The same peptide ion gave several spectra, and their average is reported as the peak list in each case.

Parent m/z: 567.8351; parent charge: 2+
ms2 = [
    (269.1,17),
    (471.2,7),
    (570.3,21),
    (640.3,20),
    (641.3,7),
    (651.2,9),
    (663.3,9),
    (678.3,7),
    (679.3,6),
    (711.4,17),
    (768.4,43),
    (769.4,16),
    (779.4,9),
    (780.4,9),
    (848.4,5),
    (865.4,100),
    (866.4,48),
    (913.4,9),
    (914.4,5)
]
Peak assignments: 640.3 y6; 711.4 y7 +A; 768.4 y8 +G; 865.4 y9 +P; 663.3 b8; 848.4 y9-17; 641.3 y6 13C; 769.4 y8 13C; 866.4 y9 13C
Best candidate: VAVPGAAPVTPR (prob. 90%)
PTMs: none
Elemental formula: C51H87N15O14
Intensity explained: 73%
Bonds covered: 5 of 11
Order taken from the database: V1-V3, A7-P8, V9-R12

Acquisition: The sample analysed here came from Zea mays. The method of fragmentation was HCD. MS2 resolution: low (0.5 m/z tolerance).